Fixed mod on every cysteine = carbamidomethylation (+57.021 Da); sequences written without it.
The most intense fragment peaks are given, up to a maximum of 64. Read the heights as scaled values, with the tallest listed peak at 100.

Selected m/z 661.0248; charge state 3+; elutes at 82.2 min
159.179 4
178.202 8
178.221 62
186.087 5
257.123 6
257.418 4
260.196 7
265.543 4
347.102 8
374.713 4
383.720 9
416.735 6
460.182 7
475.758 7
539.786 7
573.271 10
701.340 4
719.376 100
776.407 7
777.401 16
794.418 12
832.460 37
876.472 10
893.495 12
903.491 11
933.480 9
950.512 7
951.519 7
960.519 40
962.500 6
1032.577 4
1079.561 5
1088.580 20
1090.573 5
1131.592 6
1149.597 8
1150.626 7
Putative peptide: QK[GG]YFLVGAGAIGCELLK
Estimated probability: 0.99
Modifications: a diglycine remnant of ubiquitin on K2
Mass error: +1.2 ppm
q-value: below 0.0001
Order not fixed by the main ion series: Q1-L5, G12-L15, L16-K17
Fragment annotation:
m/z 719.376: y6
m/z 960.519: y9
m/z 832.460: y7
m/z 1088.580: y11
m/z 777.401: b5-NH3
m/z 794.418: b5
m/z 893.495: b6
m/z 903.491: y8
m/z 876.472: b6-NH3
m/z 933.480: b7-NH3
m/z 1149.597: b10
m/z 347.102: internal-GCE
m/z 475.758: b7^2
m/z 260.196: y2
m/z 951.519: b7+i
m/z 776.407: b5-H2O
m/z 539.786: b9^2
m/z 950.512: b7
m/z 1131.592: b10-H2O
m/z 257.123: internal-GAGA
m/z 416.735: y7^2
m/z 186.087: internal-GAG

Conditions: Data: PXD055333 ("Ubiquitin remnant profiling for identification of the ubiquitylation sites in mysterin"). Sample: Homo sapiens. Conditions of this sample: strain: HEK293T; material: cells; genotype: mysterin RING finger and ATPase mutant (H4014N/K2426A/K2775A) overexpression; extract: K-ε-GG ubiquitin remnant peptide enrichment. Peptides were generated by digestion with trypsin. MS2 spectra: HCD, acquired on Orbitrap Fusion Lumos.